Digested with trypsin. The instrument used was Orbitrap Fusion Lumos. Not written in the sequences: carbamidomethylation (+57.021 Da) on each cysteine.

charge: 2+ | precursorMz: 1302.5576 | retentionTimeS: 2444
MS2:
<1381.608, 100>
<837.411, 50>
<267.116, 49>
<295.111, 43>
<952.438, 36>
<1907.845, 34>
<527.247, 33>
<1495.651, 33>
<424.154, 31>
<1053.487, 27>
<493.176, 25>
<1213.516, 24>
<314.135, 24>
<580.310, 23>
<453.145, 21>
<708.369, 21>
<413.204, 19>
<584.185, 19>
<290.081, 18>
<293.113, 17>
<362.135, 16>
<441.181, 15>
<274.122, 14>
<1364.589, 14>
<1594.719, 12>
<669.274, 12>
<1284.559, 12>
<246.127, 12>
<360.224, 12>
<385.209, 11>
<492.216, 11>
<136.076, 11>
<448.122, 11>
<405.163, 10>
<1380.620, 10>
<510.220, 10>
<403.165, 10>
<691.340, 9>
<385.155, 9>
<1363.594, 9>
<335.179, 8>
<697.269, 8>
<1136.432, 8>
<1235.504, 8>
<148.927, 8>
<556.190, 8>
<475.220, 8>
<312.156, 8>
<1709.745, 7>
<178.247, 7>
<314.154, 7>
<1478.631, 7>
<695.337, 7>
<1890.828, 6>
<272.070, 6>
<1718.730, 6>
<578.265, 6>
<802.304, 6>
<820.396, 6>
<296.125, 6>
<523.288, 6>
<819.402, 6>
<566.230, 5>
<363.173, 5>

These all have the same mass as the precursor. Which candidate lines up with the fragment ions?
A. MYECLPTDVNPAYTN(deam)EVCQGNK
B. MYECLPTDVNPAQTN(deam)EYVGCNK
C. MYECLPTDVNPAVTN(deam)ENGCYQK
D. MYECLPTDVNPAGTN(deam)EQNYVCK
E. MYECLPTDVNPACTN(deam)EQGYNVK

E
How many b and y ions match? 11 for A, 11 for B, 11 for C, 11 for D and 18 for E.

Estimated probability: 99%
Matched peaks:
Y immonium: 136.08
int. CL-CO: 246.13
a2: 267.12
int. EC-H2O: 272.07
int. CL: 274.12
int. EC: 290.08
int. YE: 293.11
b2: 295.11
int. PTD-H2O: 296.13
int. PTD: 314.14
y3: 360.22
int. ECL-H2O: 385.16
int. ECL: 403.17
int. PTDV: 413.20
b3: 424.15
int. YEC: 453.15
y4: 523.29
int. PTDVN: 527.25
a4: 556.19
int. YECL: 566.23
y5: 580.31
b4: 584.19
a5: 669.27
y6-NH3: 691.34
b5: 697.27
y6: 708.37
y7-H2O: 819.40
y7: 837.41
y8: 952.44
y9: 1053.49
y10: 1213.52
y11: 1284.56
y12-H2O: 1363.59
y12-NH3: 1364.59
y12: 1381.61
y13-NH3: 1478.63
y13: 1495.65
y14: 1594.72
y15: 1709.75
y17-NH3: 1890.83
y17: 1907.85